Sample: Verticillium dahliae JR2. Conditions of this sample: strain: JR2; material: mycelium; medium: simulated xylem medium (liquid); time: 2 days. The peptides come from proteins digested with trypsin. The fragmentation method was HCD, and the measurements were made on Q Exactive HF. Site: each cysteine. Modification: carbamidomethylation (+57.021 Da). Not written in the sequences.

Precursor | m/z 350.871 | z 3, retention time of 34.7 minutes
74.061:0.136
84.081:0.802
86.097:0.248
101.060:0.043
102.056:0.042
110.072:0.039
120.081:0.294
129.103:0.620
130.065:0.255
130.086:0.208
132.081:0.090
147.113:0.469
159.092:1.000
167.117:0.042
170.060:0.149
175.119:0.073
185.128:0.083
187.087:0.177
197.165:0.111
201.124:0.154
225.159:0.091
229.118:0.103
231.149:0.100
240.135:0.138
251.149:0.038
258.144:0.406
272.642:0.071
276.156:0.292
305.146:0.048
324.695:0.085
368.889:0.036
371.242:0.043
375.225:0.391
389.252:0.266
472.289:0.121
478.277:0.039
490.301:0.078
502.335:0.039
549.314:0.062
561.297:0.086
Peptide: KLFTWVEK, very strong, 99%
Mods: none
Chemical formula: C52H79N11O12
Bonds covered: 5 of 7
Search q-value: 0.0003
Neutral mass: 1049.591 Da
Fragment assignments:
74.061:0.136 = y1++
84.081:0.802 = K-NH3 immonium
86.097:0.248 = L/I immonium
101.060:0.043 = ?
102.056:0.042 = E immonium
110.072:0.039 = ?
120.081:0.294 = F immonium
129.103:0.620 = y1-H2O
130.065:0.255 = ?
130.086:0.208 = y1-NH3
132.081:0.090 = ?
147.113:0.469 = y1
159.092:1.000 = W immonium
167.117:0.042 = ?
170.060:0.149 = ?
175.119:0.073 = ?
185.128:0.083 = ?
187.087:0.177 = ?
197.165:0.111 = ?
201.124:0.154 = int. VE-CO
225.159:0.091 = b2-NH3
229.118:0.103 = int. VE
231.149:0.100 = ?
240.135:0.138 = ?
251.149:0.038 = ?
258.144:0.406 = y2-H2O
272.642:0.071 = y4-NH3++
276.156:0.292 = y2
305.146:0.048 = ?
324.695:0.085 = ?
368.889:0.036 = ?
371.242:0.043 = b3-H2O
375.225:0.391 = y3
389.252:0.266 = b3
472.289:0.121 = b4-H2O
478.277:0.039 = ?
490.301:0.078 = b4
502.335:0.039 = ?
549.314:0.062 = ?
561.297:0.086 = y4